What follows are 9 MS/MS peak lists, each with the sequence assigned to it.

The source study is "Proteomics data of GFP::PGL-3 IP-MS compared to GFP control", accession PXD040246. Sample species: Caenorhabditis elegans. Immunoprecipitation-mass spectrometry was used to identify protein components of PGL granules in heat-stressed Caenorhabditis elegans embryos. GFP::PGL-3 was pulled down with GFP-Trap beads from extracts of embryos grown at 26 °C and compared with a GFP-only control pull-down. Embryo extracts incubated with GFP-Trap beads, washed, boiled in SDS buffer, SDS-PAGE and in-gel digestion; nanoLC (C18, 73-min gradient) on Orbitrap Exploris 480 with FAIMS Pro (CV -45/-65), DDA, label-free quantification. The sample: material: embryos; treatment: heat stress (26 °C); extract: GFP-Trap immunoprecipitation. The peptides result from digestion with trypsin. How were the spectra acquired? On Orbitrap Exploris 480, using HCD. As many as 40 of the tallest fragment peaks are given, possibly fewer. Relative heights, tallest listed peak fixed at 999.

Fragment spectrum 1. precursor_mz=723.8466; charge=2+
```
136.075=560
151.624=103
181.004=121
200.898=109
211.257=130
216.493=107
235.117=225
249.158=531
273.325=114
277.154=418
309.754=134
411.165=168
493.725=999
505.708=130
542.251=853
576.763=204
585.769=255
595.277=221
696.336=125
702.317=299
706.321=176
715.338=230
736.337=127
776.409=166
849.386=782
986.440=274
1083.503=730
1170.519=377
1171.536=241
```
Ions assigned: {"136.075": "immonium Y", "235.117": "int. PH", "249.158": "a(2)", "277.154": "b(2)", "493.725": "y(7)^2", "542.251": "y(8)^2", "576.763": "y(9)-H2O^2", "585.769": "y(9)^2", "702.317": "y(5)", "715.338": "prec-NH3^2", "849.386": "y(6)", "986.440": "y(7)", "1083.503": "y(8)", "1170.519": "y(9)"}
Match: YLSPHFNYYSR - 0.99
Modified residues: none
Monoisotopic mass: 1445.6728 Da
Error: +4.0 ppm
Explained intensity: 76%
Species: Caenorhabditis elegans
Precursor neutral mass: 1445.679 Da

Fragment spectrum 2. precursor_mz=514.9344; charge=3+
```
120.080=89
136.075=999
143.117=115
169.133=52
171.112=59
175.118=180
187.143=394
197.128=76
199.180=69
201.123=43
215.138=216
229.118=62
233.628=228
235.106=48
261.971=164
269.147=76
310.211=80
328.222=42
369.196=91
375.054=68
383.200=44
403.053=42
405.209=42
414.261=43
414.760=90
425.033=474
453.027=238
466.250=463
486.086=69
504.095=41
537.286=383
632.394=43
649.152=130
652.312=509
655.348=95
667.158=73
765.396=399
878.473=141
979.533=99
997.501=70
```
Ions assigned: {"120.080": "immonium F", "143.117": "a(2)", "171.112": "b(2)", "175.118": "y(1)", "405.209": "y(3)", "655.348": "y(5)", "997.501": "y(8)"}
Match: VADFLDNIHITER - 0.90
Modified residues: none
Monoisotopic mass: 1541.7838 Da
Error: -1.6 ppm
Explained intensity: 10%
Species: Caenorhabditis elegans
Precursor neutral mass: 1541.781 Da

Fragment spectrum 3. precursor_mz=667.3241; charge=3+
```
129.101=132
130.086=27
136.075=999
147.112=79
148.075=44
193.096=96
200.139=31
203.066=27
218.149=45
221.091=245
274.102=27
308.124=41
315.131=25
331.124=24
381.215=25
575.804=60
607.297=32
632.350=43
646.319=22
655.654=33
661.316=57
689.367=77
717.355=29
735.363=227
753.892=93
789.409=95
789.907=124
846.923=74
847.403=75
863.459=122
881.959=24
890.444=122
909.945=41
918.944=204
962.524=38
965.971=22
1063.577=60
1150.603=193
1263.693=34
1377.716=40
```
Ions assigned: {"129.101": "y(1)-H2O", "130.086": "y(1)-NH3", "136.075": "immonium Y", "147.112": "y(1)", "193.096": "a(2)", "200.139": "y(2)-H2O", "203.066": "int. SD", "218.149": "y(2)", "221.091": "b(2)", "274.102": "int. SDA", "308.124": "b(3)", "315.131": "int. AEN", "331.124": "int. GSDA", "381.215": "y(3)", "575.804": "y(10)^2", "632.350": "y(11)^2", "661.316": "prec-H2O^3", "689.367": "y(12)^2", "717.355": "y(6)-H2O", "735.363": "y(6)", "753.892": "y(13)^2", "789.409": "y(14)^2", "789.907": "y(14)^2+i", "846.923": "y(15)^2", "863.459": "y(7)", "890.444": "y(16)^2", "909.945": "y(17)-H2O^2", "918.944": "y(17)^2", "962.524": "y(8)", "1063.577": "y(9)", "1150.603": "y(10)", "1263.693": "y(11)", "1377.716": "y(12)"}
Match: YGSDAENISTVKPEQYAK - 0.99
Modified residues: none
Monoisotopic mass: 1998.9535 Da
Error: -1.5 ppm
Explained intensity: 93%
Species: Caenorhabditis elegans
Precursor neutral mass: 1998.950 Da

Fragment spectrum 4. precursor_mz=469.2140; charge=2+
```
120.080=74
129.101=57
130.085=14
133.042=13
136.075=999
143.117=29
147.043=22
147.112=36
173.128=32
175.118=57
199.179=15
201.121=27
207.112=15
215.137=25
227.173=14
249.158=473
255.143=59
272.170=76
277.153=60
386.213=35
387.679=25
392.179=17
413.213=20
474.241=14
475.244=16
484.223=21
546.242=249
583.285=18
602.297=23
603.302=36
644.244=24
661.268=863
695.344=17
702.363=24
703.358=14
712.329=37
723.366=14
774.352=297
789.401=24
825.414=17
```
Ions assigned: {"133.042": "immonium C(cam)", "136.075": "immonium Y", "175.118": "y(1)", "249.158": "a(2)", "255.143": "y(2)-NH3", "272.170": "y(2)", "277.153": "b(2)", "386.213": "y(3)", "387.679": "y(6)^2", "392.179": "b(3)", "546.242": "y(4)", "644.244": "y(5)-NH3", "661.268": "y(5)", "774.352": "y(6)"}
Match: YLDC[Carbamidomethyl]NPR - 0.99
Modified residues: carbamidomethylation on C4
Monoisotopic mass: 936.4124 Da
Error: +1.2 ppm
Explained intensity: 83%
Species: Caenorhabditis elegans
Precursor neutral mass: 936.413 Da

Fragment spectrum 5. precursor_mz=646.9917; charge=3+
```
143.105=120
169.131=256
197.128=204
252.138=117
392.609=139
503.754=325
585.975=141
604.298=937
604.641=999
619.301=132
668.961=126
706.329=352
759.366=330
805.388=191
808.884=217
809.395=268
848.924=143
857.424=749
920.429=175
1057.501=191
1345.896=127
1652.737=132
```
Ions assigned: {"604.298": "y(16)^3", "619.301": "y(5)", "706.329": "y(6)", "759.366": "y(13)^2", "808.884": "y(14)^2", "848.924": "y(15)-NH3^2", "857.424": "y(15)^2", "920.429": "y(8)", "1057.501": "y(9)"}
Match: AGPPVFALEHDVSEVTDR - 0.90
Modified residues: none
Monoisotopic mass: 1937.9483 Da
Error: +2.6 ppm
Explained intensity: 51%
Species: Caenorhabditis elegans
Precursor neutral mass: 1937.953 Da

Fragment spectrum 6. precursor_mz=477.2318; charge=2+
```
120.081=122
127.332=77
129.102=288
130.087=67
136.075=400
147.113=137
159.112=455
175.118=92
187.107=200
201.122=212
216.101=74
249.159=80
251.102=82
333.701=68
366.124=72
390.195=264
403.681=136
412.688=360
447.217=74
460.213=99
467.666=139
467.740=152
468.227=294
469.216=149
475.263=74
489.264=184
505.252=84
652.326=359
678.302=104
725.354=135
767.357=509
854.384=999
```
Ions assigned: {"129.102": "y(1)-H2O", "130.087": "y(1)-NH3", "136.075": "immonium Y", "147.113": "y(1)", "159.112": "a(2)", "187.107": "b(2)", "366.124": "int. SDY", "390.195": "y(3)", "468.227": "prec-H2O^2", "489.264": "y(4)", "652.326": "y(5)", "678.302": "b(6)", "767.357": "y(6)", "854.384": "y(7)"}
Match: VSDYVNEK - 0.99
Modified residues: none
Monoisotopic mass: 952.4502 Da
Error: -1.2 ppm
Explained intensity: 66%
Species: Caenorhabditis elegans
Precursor neutral mass: 952.449 Da

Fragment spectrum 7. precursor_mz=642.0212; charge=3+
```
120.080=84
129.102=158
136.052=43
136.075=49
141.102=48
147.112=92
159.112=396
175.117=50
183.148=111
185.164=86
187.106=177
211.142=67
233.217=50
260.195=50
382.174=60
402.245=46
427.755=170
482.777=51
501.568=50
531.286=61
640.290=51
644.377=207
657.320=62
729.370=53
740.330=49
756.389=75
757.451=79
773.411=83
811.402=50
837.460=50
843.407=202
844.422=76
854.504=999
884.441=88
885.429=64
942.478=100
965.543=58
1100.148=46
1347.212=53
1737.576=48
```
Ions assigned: {"159.112": "a(2)", "175.117": "y(1)", "183.148": "int. PI-CO", "187.106": "b(2)", "211.142": "int. PI", "402.245": "y(3)", "427.755": "y(7)^2", "482.777": "y(8)-H2O^2", "531.286": "y(4)", "644.377": "y(5)", "729.370": "b(7)", "757.451": "y(6)", "843.407": "b(8)", "854.504": "y(7)", "942.478": "b(9)", "965.543": "y(8)-NH3"}
Match: SVLDKDANVQPIIENIR - 0.99
Modified residues: none
Monoisotopic mass: 1923.0425 Da
Error: -0.4 ppm
Explained intensity: 64%
Species: Caenorhabditis elegans
Precursor neutral mass: 1923.042 Da

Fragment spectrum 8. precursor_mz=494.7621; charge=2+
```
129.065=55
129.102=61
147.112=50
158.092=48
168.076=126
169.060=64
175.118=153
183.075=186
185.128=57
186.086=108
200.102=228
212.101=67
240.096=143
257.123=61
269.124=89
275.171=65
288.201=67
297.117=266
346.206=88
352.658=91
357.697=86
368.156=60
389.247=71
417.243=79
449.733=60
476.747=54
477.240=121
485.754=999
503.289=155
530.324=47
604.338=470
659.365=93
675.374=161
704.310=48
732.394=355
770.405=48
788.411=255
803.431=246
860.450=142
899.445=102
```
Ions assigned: {"129.065": "int. GA", "158.092": "a(2)", "168.076": "b(2)-H2O", "169.060": "b(2)-NH3", "175.118": "y(1)", "186.086": "b(2)", "200.102": "int. AGA", "240.096": "b(3)-NH3", "257.123": "b(3)", "288.201": "y(2)", "297.117": "b(4)-NH3", "357.697": "y(7)-H2O^2", "368.156": "b(5)-NH3", "389.247": "y(3)", "485.754": "prec-H2O^2", "503.289": "y(4)", "604.338": "y(5)", "675.374": "y(6)", "732.394": "y(7)", "803.431": "y(8)", "860.450": "y(9)"}
Match: QGAGATNTLR - 0.99
Modified residues: none
Monoisotopic mass: 987.5098 Da
Error: -0.1 ppm
Explained intensity: 71%
Species: Caenorhabditis elegans
Precursor neutral mass: 987.510 Da

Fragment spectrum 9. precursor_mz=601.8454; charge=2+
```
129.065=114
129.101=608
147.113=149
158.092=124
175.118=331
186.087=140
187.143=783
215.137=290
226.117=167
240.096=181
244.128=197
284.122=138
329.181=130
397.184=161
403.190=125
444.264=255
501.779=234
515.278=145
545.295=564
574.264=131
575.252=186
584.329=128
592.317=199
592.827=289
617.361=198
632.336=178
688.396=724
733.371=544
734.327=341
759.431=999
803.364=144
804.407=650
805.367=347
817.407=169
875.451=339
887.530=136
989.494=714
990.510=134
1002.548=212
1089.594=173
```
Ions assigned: {"158.092": "y(1)-NH3", "175.118": "y(1)", "444.264": "y(8)^2", "501.779": "y(9)^2", "515.278": "b(5)", "545.295": "y(10)^2", "592.827": "prec-H2O^2", "617.361": "y(5)", "688.396": "y(6)", "759.431": "y(7)", "887.530": "y(8)", "1002.548": "y(9)", "1089.594": "y(10)"}
Match: ISDKAAETLVR - 0.90
Modified residues: none
Monoisotopic mass: 1201.6667 Da
Error: +8.0 ppm
Explained intensity: 37%
Species: Caenorhabditis elegans
Precursor neutral mass: 1201.676 Da